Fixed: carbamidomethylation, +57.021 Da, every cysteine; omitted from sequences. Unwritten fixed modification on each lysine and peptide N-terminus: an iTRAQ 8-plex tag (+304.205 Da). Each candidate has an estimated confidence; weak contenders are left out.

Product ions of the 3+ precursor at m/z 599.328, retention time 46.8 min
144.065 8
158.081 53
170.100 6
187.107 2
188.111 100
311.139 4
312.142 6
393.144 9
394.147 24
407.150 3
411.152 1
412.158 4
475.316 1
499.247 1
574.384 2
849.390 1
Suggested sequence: GIVIM[Oxidation]IGDNTVMGR
Confidence in the match: possible
Fragment assignments: b2 = 475.316, b3 = 574.384, y8 = 849.390

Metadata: Sample: Penaeus vannamei. Sample details: material: hepatopancreas; treatment: white spot syndrome virus infection; time: 12 h post infection. For digestion, trypsin was used. The spectra were recorded on Q Exactive HF.